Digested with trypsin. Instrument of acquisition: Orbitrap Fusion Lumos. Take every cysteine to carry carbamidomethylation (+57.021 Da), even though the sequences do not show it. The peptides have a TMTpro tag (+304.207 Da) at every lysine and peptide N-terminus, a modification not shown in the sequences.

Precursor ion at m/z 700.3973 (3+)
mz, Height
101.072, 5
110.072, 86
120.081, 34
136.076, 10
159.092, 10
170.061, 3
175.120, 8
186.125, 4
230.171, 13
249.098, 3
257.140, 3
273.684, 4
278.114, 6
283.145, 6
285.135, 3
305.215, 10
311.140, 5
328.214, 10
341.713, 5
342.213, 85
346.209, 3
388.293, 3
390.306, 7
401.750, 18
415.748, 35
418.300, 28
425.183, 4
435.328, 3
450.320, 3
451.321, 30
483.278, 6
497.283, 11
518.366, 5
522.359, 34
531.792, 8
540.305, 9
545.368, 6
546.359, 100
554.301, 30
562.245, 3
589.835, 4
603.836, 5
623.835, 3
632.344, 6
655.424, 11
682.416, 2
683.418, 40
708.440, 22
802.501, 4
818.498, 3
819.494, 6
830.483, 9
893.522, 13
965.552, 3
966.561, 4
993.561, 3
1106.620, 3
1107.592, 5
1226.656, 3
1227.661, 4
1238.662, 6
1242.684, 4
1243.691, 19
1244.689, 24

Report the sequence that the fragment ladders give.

Since the precursor at m/z 700.3973 has charge 3+, its neutral mass is 2098.170 Da.

y ions read from the C-terminal end; the starting point is water plus a proton (19.018):
y1 451.321: +432.303 = K(+304.21)
y2 522.359: +71.038 = A
y3 708.440: +186.081 = W
y5 893.522: +185.082 = a gap that may be A + N, or G + Q (this step gives no order)
From the last y ion up to MH+: 1205.66 = a gap (residues unknown)

b ladder (N-terminus first), start = proton (1.007):
b1 418.300: +417.293 = L/I with the terminal +304.21
b2 546.359: +128.059 = Q
b3 683.418: +137.059 = H
b4 830.483: +147.065 = F
b5 993.561: +163.078 = Y
b6 1107.592: +114.031 = N

b 1107.592 plus y 893.522 differs from the neutral mass plus two protons by 99.07 = V

From these steps alone: LQHFYNV(185.082 Da)WAK. L stands for leucine or isoleucine, which have the same mass.

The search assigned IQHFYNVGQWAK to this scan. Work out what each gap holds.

185.082 = GQ (calculated 185.080)
Whole peptide: calculated 2098.161 Da, measured 2098.170.

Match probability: 99%
Peaks accounted for:
546.359: b2
110.072: imm H
342.213: b3^2
683.418: b3
415.748: b4^2
522.359: y2
120.081: imm F
554.301: b6^2
451.321: y1
418.300: b1
708.440: y3
893.522: y5
497.283: b5^2
655.424: a3
159.092: imm W
305.215: whole tag
136.076: imm Y
830.483: b4
390.306: a1
278.114: internal YN
632.344: b8^2
283.145: internal FY-CO
603.836: b7^2
518.366: a2
101.072: imm Q
311.140: internal FY
1107.592: b6
425.183: internal FYN
346.209: y3-NH3^2
257.140: internal HF-CO
562.245: internal HFYN
623.835: b8-NH3^2
285.135: internal HF
965.552: a5
993.561: b5